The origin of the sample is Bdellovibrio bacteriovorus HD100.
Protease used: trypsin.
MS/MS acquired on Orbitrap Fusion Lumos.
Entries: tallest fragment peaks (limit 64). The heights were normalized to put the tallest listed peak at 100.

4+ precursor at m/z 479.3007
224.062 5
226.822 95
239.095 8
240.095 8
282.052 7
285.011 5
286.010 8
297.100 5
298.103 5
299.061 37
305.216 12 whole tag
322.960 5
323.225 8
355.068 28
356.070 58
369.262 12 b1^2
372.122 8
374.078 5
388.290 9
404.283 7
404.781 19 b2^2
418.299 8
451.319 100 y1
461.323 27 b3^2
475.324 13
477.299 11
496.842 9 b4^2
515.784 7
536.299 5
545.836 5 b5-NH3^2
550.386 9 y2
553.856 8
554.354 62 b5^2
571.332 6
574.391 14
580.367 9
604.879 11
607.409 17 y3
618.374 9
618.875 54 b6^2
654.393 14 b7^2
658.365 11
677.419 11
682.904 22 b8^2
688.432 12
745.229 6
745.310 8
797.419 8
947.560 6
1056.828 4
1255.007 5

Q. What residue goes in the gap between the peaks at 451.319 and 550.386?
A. The spacing of 99.067 matches valine (V), whose residue mass is 99.068.

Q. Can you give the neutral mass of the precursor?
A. 1913.174 Da, calculated as (m/z − 1.00728) × 4.

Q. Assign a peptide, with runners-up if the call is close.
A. [+304.2071]-K[+304.2071]ALADEAGVK[+304.2071] [0.99]